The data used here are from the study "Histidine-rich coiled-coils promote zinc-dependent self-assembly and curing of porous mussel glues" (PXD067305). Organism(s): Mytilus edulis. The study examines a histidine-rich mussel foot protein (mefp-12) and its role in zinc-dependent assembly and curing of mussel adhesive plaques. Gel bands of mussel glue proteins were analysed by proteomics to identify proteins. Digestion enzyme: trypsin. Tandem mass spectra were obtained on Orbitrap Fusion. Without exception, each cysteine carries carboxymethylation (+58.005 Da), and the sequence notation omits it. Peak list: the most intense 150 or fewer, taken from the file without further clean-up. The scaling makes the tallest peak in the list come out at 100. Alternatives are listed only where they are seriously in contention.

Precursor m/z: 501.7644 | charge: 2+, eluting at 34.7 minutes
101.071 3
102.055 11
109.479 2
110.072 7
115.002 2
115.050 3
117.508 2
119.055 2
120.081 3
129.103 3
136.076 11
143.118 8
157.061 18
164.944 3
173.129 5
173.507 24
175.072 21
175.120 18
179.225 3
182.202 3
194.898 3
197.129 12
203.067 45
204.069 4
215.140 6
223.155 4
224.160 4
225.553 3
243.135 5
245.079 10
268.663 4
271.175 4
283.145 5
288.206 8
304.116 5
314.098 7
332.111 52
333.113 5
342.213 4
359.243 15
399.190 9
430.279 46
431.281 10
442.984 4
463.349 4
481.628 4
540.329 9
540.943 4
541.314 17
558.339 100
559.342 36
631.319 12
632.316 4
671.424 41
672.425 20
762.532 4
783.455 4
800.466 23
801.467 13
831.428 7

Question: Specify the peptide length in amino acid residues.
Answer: 9 residues in total.

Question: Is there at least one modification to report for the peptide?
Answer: No modification to report.

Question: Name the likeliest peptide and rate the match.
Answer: {"SDEIQAAIR": "99%"}

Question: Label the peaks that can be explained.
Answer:
175.120: y1
288.206: y2
359.243: y3
430.279: y4
558.339: y5
671.424: y6
800.466: y7
203.067: b2
332.111: b3
271.175: y2-NH3
342.213: y3-NH3
541.314: y5-NH3
314.098: b3-H2O
175.072: a2
304.116: a3
215.140: internal EI-CO
243.135: internal EI
245.079: internal DE
101.071: imm Q
102.055: imm E
204.069: b2 13C
333.113: b3 13C
431.281: y4 13C
559.342: y5 13C
672.425: y6 13C
801.467: y7 13C

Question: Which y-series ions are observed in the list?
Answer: y1, y2, y3, y4, y5, y6 and y7.

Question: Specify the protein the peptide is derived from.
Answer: RP-L4e (MEDL_41054, A0A8S3T394), residues 304 to 312 (other genes whose proteins hold it: 2).

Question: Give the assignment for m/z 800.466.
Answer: The peak at m/z 800.466 is the ion y7, which here means the last 7 residues (EIQAAIR), charge 1+.

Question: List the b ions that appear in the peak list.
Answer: b2 and b3.